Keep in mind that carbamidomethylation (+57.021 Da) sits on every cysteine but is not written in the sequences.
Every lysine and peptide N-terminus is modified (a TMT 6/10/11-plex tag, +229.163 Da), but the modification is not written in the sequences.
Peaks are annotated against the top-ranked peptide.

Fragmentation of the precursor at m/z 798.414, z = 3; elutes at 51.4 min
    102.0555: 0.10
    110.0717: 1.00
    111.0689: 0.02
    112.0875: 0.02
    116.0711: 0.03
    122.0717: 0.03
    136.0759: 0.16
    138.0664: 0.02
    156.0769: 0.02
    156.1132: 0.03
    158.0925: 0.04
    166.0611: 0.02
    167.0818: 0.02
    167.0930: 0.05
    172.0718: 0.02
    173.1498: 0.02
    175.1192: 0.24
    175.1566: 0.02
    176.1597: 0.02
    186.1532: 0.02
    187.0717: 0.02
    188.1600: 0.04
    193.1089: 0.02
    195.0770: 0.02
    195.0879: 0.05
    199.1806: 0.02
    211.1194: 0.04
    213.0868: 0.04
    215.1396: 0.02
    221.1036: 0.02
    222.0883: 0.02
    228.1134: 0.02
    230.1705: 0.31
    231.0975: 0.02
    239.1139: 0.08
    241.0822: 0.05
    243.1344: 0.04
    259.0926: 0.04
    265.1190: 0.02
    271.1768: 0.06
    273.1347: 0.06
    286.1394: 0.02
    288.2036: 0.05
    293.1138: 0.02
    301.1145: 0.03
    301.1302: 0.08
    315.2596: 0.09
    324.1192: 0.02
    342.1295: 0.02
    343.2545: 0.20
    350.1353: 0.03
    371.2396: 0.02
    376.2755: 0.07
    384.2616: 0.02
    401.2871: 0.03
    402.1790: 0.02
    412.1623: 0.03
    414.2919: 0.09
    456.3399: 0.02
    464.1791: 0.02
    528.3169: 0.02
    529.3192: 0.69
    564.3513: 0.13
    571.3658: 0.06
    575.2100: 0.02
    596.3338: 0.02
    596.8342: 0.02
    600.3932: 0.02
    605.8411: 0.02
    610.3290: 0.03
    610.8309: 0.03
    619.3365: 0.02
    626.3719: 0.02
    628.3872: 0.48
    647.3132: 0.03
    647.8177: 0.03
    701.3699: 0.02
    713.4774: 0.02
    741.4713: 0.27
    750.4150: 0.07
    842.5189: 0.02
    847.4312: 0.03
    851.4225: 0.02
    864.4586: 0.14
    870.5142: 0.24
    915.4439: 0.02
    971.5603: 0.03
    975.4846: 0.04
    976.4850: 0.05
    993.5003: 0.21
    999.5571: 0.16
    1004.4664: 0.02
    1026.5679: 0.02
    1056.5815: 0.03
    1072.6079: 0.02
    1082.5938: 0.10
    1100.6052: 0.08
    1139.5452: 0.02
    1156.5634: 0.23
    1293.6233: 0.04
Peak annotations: y1 +R 175.1192; y2 +I 288.2036; y3 +I 401.2871; y4 +Y 564.3513; y6 +GE 750.4150; y7 +N 864.4586; y8 +E 993.5003; y9 +Y 1156.5634; y10 +H 1293.6233; y10++ 647.3132; b1 +L 343.2545; b2 +A 414.2919; b3 +D 529.3192; b4 +V 628.3872; b5 +L 741.4713; b6 +E 870.5142; b7 +E 999.5571; b8 +T 1100.6052; b9++ +H 619.3365; b14++ 915.4439; y1-NH3 158.0925; y2-NH3 271.1768; y3-NH3 384.2616; y7-NH3 847.4312; y8-H2O 975.4846; y9-NH3 1139.5452; b8-H2O 1082.5938; b9-H2O++ 610.3290; a1 315.2596; a4 600.3932; a5 713.4774; a6 842.5189; a7 971.5603; a8 1072.6079; NG internal 172.0718; AD internal 187.0717; TH-CO internal 211.1194; ET-H2O internal 213.0868; LE-CO internal 215.1396; TH-H2O internal 221.1036; ET internal 231.0975; TH internal 239.1139; EE-H2O internal 241.0822; LE internal 243.1344; EE internal 259.0926; YE-CO internal 265.1190; HY-CO internal 273.1347; ADV internal 286.1394; YE internal 293.1138; ENG internal 301.1145; HY internal 301.1302; GEY internal 350.1353; THY internal 402.1790; YENG internal 464.1791; E immonium 102.0555; H immonium 110.0717; R-NH3 immonium 112.0875; Y immonium 136.0759; tag ion 230.1705; b9-H2O++ iso1 610.8309; y10++ iso1 647.8177; y8-H2O iso1 976.4850
Match: LADVLEETHYENGEYIIR
Chance of being right: 99%
Cleavages seen: 16 of 17
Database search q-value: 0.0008
Protein: cGMP-dependent protein kinase 1 (Prkg1, P0C605)
Protein's organism: Mus musculus
Stretches of unproven order: G13-E14

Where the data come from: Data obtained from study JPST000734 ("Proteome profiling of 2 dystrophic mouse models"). The sample was obtained from Mus musculus. Experimental condition: strain: C57BL/6 background; material: tibialis anterior muscle; health: mixed: healthy and Duchenne muscular dystrophy models; time: 80 weeks of age; multiplexed genotypes: wild type, mdx, mdx52 (3 mice each); fraction: IEF fraction 30. Digestion: trypsin. The instrument in this experiment was Q Exactive; ions were fragmented by HCD.